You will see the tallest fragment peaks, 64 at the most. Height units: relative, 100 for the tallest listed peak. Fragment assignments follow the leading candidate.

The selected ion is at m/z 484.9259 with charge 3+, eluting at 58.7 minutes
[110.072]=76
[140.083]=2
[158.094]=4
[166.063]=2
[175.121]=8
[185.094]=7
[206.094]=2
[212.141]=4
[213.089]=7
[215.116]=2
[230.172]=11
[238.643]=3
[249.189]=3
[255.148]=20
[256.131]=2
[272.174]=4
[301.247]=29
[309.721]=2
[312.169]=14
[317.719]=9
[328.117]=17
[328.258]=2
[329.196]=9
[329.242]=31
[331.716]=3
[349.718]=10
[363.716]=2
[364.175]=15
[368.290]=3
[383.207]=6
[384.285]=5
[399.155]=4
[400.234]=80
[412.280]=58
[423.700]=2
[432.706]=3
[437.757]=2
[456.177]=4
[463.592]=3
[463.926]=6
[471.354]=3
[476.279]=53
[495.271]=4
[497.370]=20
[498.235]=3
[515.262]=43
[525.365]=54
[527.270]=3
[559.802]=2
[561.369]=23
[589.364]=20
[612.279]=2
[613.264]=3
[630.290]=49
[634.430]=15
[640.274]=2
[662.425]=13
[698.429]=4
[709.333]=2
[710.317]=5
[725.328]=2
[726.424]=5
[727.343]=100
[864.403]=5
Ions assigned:
175.121,y1 +R
272.174,y2 +P
329.196,y3 +G
400.234,y4 +A
515.262,y5 +D
630.290,y6 +D
727.343,y7 +P
364.175,y7++
864.403,y8 +H
432.706,y8++
329.242,b1 +[TMT6plex]-V
476.279,b2 +M[Oxidation]
589.364,b3 +I
726.424,b4 +H
363.716,b4++
527.270,b7++ +PDD
158.094,y1-NH3
255.148,y2-NH3
312.169,y3-NH3
383.207,y4-NH3
498.235,y5-NH3
612.279,y6-H2O
613.264,y6-NH3
709.333,y7-H2O
710.317,y7-NH3
423.700,y8-H2O++
412.280,b2-CH4SO
525.365,b3-CH4SO
662.425,b4-CH4SO
301.247,a1
561.369,a3
698.429,a4
463.592,precursor-CH4SO+++
185.094,PD-CO internal
213.089,PD internal
328.117,PDD internal
399.155,PDDA internal
456.177,PDDAG internal
110.072,H immonium
230.172,cleaved tag
Suggested sequence: [TMT6plex]-VM[Oxidation]IHPDDAGPR - high
Elemental formula: C59[13C]4H102N17[15N]O19S | Error: +11.3 ppm | Share of listed intensity explained: 88% | From protein: Molybdopterin oxidoreductase (Dhaf_3471, B8FQ28) | Organism: Desulfitobacterium hafniense | Measured neutral mass: 1451.756 Da | Order not fixed by the main ion series: none

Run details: The specimen is from Desulfitobacterium hafniense DCB-2. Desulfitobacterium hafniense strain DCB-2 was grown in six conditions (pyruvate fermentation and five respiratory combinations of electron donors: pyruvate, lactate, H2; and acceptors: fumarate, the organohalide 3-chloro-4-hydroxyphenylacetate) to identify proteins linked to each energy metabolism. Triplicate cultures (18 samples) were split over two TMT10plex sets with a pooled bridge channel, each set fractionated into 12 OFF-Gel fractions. Conditions of this sample: strain: DCB-2; material: cells; extract: OFF-Gel peptide fraction; fraction: 04. The proteins underwent trypsin digestion. MS instrument: Orbitrap Fusion Lumos | fragmentation: HCD.